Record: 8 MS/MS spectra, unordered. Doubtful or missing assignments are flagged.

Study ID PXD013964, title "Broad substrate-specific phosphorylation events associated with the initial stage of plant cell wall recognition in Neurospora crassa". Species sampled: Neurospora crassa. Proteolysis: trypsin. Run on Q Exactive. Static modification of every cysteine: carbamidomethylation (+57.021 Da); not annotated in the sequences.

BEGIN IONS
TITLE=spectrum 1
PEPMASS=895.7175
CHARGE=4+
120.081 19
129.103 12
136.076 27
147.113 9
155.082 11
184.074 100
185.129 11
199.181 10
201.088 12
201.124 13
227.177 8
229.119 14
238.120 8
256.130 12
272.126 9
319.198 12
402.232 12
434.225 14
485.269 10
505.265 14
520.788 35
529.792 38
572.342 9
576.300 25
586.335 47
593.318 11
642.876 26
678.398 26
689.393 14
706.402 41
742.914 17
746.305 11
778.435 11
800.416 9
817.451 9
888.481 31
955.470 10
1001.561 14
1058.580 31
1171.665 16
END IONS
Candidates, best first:
#1 RGHIELPPSAILAEALPGTMTEEYLAQLAADTAK as its M+2 isotope [0.99]
Modified residues: none
Fragment annotation: y(1) at 147.113, y(3) at 319.198, y(4) at 434.225, y(5) at 505.265, y(6) at 576.300, y(7) at 689.393, y(8) at 817.451, y(9) at 888.481, y(10) at 1001.561, y(18)++ at 955.470, b(5) at 593.318, b(6) at 706.402, b(7)++ at 402.232, b(10) at 1058.580, b(10)++ at 529.792, b(11) at 1171.665, b(11)++ at 586.335, b(12)++ at 642.876, b(13)++ at 678.398, b(14)++ at 742.914, b(15)++ at 778.435, y(1)-H2O at 129.103, y(2)-NH3 at 201.124, y(8)-NH3 at 800.416, b(9)-H2O++ at 485.269, b(10)-H2O++ at 520.788, internal PG at 155.082, internal AI at 185.129, internal IL-CO at 199.181, internal AE at 201.088, internal IL at 227.177, internal PSA-H2O at 238.120, internal PSA at 256.130, internal AEA at 272.126, Imm-Y at 136.076

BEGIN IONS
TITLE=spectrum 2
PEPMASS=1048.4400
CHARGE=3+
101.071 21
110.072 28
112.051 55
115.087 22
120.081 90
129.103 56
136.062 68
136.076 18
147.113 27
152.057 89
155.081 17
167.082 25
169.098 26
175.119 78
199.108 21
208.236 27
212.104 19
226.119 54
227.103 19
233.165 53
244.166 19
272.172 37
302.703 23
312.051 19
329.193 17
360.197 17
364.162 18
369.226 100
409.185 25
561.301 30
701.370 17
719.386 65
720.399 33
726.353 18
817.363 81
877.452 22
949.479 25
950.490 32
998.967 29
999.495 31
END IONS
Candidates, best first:
#1 FLGDQGDSDHVAGGPSSS(ph)PQFSAPPSS(ph)PPR as its M+2 isotope [0.25]
#2 FLGDQGDSDHVAGGPSS(ph)SPQFSAPPSS(ph)PPR as its M+2 isotope [0.10]
#3 FLGDQGDS(ph)DHVAGGPSSSPQFSAPPSS(ph)PPR as its M+2 isotope [0.05]
#4 FLGDQGDSDHVAGGPSSS(ph)PQFSAPPS(ph)SPPR as its M+2 isotope [0.05]
These differ only in where the modification sits.
Fragment annotation for the first candidate: y(1) at 175.119, y(2) at 272.172, y(3) at 369.226, y(7) at 817.363, y(7)++ at 409.185, y(7)-H3PO4 at 719.386, y(7)-H3PO4++ at 360.197, y(9)-H3PO4 at 877.452, a(2) at 233.165, internal GP at 155.081, internal AP at 169.098, internal GGP at 212.104, internal PQ at 226.119, Imm-Q at 101.071, Imm-H at 110.072, Imm-F at 120.081

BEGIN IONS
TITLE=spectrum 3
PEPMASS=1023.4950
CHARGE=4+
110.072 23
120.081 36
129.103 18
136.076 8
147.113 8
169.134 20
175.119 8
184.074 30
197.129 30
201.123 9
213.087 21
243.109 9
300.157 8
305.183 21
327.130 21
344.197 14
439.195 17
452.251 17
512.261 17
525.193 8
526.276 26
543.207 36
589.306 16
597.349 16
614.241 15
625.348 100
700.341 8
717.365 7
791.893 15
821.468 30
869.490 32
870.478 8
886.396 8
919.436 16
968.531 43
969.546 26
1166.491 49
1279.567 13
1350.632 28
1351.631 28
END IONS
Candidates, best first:
#1 LFGHAVPVFPDNTDAIFDLAAAQN(deam)GGVAISCSDQHFGTK as its M+2 isotope [0.40]
#2 LFGHAVPVFPDN(deam)TDAIFDLAAAQNGGVAISCSDQHFGTK as its M+2 isotope [0.25]
#3 LFGHAVPVFPDNTDAIFDLAAAQNGGVAISCSDQHFGTK as its M+3 isotope [0.20]
The 1 Da shift has two readings: isotope or deamidation.
Fragment annotation for the first candidate: y(1) at 147.113, y(3) at 305.183, y(4) at 452.251, y(5) at 589.306, y(6) at 717.365, y(8) at 919.436, y(10) at 1166.491, y(11) at 1279.567, y(12) at 1350.632, b(5) at 526.276, b(6) at 625.348, b(8) at 821.468, b(9) at 968.531, y(1)-H2O at 129.103, y(6)-NH3 at 700.341, a(6) at 597.349, internal VP-CO at 169.134, internal VP at 197.129, internal IS at 201.123, internal PD at 213.087, internal DAI at 300.157, internal PDN at 327.130, internal PVF at 344.197, internal PDNTD at 543.207, internal PDNTDA at 614.241, Imm-H at 110.072, Imm-F at 120.081, y(12) 13C at 1351.631

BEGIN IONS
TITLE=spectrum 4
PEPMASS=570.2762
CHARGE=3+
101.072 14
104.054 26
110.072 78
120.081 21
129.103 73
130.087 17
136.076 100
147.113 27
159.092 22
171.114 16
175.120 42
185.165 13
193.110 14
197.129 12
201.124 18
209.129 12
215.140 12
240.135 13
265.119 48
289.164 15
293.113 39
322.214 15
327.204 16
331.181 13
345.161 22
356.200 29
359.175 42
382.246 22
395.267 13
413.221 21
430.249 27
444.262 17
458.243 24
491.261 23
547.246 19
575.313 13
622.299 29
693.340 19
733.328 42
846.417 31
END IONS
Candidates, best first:
#1 QMLHYDNLAMTTNR as its M+1 isotope [0.65]
Fragment annotation: y(1) at 175.120, y(2) at 289.164, y(4) at 491.261, y(5) at 622.299, y(6) at 693.340, a(1) at 101.072, Imm-M at 104.054, Imm-H at 110.072, Imm-Y at 136.076

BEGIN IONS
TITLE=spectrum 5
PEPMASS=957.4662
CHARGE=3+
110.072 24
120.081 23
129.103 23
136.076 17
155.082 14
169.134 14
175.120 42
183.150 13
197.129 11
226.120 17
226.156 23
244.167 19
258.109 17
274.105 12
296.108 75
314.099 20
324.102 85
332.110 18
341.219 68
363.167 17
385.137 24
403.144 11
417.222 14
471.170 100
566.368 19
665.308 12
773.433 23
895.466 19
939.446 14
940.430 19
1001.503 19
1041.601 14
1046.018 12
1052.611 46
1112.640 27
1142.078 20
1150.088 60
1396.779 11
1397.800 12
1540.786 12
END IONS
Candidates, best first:
#1 CYFVPISPDEDSKYDVNPAIINRR as its M+2 isotope [0.90]
Modified residues: only the fixed ones
Fragment annotation: y(1) at 175.120, y(13)++ at 773.433, y(15)++ at 895.466, y(17)++ at 1001.503, y(20)++ at 1150.088, b(2) at 324.102, b(3) at 471.170, a(2) at 296.108, internal VP-CO at 169.134, internal VP at 197.129, internal EDS-H2O at 314.099, internal EDS at 332.110, internal IIN at 341.219, Imm-F at 120.081, Imm-Y at 136.076

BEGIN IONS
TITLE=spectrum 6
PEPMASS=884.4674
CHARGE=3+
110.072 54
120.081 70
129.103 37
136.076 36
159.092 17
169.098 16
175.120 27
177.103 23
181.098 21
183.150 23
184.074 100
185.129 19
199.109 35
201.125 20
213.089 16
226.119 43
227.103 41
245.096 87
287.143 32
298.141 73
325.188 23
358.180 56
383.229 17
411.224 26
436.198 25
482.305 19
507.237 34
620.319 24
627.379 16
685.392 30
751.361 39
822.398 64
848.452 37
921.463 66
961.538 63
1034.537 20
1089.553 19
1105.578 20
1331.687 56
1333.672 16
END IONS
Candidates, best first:
#1 KGDTVAIYLPM(ox)IPEAIVAMLACTR as its M+2 isotope [0.99]
Modified residues: oxidation on M11
Fragment annotation: y(1) at 175.120, y(3) at 436.198, y(4) at 507.237, y(5) at 620.319, y(6) at 751.361, y(7) at 822.398, y(8) at 921.463, y(9) at 1034.537, y(10) at 1105.578, y(12) at 1331.687, b(7) at 685.392, b(8) at 848.452, b(9) at 961.538, b(2)-NH3 at 169.098, internal PEA at 298.141, internal LPM(ox) at 358.180, internal IPEA at 411.224, Imm-Y at 136.076

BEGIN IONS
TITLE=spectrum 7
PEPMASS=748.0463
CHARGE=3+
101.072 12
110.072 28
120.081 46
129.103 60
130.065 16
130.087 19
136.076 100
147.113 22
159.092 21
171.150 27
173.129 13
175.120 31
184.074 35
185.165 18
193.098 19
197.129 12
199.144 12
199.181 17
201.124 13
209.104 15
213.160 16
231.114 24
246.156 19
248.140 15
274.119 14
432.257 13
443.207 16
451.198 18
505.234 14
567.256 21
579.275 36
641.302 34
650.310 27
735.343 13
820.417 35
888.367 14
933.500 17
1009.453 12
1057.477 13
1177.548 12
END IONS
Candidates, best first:
#1 AHYAPPWADVSIIGIAGSSGSGK as its M+1 isotope [0.90]
Modified residues: none
Fragment annotation: y(1) at 147.113, y(7) at 579.275, y(8) at 650.310, y(10) at 820.417, y(11) at 933.500, b(2) at 209.104, b(4) at 443.207, b(9) at 1009.453, b(9)++ at 505.234, y(1)-H2O at 129.103, y(1)-NH3 at 130.087, b(11)-H2O at 1177.548, internal SI-CO at 173.129, internal SI at 201.124, internal PPWAD at 567.256, Imm-H at 110.072, Imm-Y at 136.076, Imm-W at 159.092

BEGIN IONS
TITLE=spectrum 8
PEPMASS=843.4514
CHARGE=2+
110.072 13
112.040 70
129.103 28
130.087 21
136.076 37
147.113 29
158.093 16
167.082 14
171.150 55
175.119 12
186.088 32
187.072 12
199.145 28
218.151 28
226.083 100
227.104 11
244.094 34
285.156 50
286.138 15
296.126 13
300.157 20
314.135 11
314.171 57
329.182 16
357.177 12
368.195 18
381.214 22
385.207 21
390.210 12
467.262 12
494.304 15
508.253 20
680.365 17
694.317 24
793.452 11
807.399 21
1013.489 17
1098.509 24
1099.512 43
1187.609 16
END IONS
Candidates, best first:
#1 VVDALGEAHIADIYAK as its M+1 isotope [0.99]
Modified residues: none
Fragment annotation: y(1) at 147.113, y(2) at 218.151, y(3) at 381.214, y(4) at 494.304, y(6) at 680.365, y(7) at 793.452, y(11) at 1187.609, b(2) at 199.145, b(3) at 314.171, b(4) at 385.207, y(1)-H2O at 129.103, y(1)-NH3 at 130.087, a(2) at 171.150, internal DAL at 300.157, internal DALG at 357.177, Imm-H at 110.072, Imm-Y at 136.076